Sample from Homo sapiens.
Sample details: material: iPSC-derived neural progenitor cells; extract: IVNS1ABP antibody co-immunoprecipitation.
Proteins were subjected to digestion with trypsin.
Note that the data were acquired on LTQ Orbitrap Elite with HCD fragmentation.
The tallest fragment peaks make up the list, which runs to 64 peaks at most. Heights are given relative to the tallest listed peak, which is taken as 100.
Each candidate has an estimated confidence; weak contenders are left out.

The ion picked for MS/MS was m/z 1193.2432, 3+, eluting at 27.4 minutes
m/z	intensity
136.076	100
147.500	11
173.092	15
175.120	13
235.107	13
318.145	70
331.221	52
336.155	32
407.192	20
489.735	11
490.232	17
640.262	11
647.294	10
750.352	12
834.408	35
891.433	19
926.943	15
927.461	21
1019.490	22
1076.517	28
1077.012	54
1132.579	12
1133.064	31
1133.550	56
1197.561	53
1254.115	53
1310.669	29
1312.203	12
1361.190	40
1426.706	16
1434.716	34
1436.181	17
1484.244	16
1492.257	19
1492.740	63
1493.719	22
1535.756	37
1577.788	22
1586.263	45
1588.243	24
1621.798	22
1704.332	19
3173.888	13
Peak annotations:
| m/z | ion |
|---|---|
| 175.120 | y1 +R |
| 331.221 | y2 +R |
| 489.735 | y7^2 |
| 750.352 | y11^2 |
| 834.408 | y13^2 +PA |
| 891.433 | y14^2 +N |
| 926.943 | y15^2 +A |
| 1019.490 | y17^2 +NA |
| 1076.517 | y18^2 +N |
| 1133.064 | y19^2 +L |
| 1197.561 | y20^2 +E |
| 1254.115 | y21^2 +L |
| 1310.669 | y22^2 +L |
| 1361.190 | y23^2 +T |
| 1434.716 | y24^2 +F |
| 1492.257 | y25^2 +D |
| 1535.756 | y26^2 +S |
| 1586.263 | y27^2 +T |
| 1621.798 | y28^2 +A |
| 173.092 | b2 +AT |
| 336.155 | b3 +Y |
| 407.192 | b4 +A |
| 1426.706 | b13 |
| 647.294 | y4-17 |
| 318.145 | b3-18 |
| 490.232 | b5-18 |
| 235.107 | internal-YA |
| 136.076 | imm Y |
| 1077.012 | y18^2 iso1 |
Peptide call: ATYATSDFTLLELNNAANPAFNLFWAGW[+31.9898]DRR [medium, 65%]; ATYATSDFTLLELNNAANPAFNLFW[+31.9898]AGWDRR [very low, 25%]
These differ only in where the modification sits.
Protein: Protease 1 (P15636) | Measured neutral mass: 3576.708 Da